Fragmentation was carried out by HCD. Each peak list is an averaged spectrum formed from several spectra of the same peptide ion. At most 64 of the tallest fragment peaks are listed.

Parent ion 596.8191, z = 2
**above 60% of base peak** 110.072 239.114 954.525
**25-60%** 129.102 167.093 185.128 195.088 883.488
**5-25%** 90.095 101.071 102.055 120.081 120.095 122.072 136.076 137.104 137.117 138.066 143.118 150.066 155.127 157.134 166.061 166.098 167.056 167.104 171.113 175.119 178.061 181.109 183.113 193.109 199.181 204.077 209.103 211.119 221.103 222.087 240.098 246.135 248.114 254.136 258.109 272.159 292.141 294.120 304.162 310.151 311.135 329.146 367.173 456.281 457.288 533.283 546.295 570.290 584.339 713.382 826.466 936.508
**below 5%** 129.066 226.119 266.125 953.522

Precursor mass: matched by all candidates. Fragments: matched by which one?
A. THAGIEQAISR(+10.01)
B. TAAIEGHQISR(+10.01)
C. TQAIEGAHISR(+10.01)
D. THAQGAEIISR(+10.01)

Option A. b and y ions that find a matching peak: 12 for A, 3 for B, 3 for C and 8 for D.

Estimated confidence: 99%
Matched peaks: y1 +R(+10.01) 185.128 | y2 +S 272.159 | y4 +AI 456.281 | y5 +Q 584.339 | y6 +E 713.382 | y7 +I 826.466 | y8 +G 883.488 | y9 +A 954.525 | y10^2 +H 546.295 | b2 +TH 239.114 | b3 +A 310.151 | b4 +G 367.173 | y9-18 936.508 | b2-18 221.103 | b3-18 292.141 | a2 211.119 | int AG 129.066 | int GI-28 143.118 | int GI 171.113 | int HA-28 181.109 | int HA 209.103 | int EQ-18 240.098 | int EQ 258.109 | int HAG 266.125 | int EQA-18 311.135 | int EQA 329.146 | imm Q 101.071 | imm E 102.055 | imm H 110.072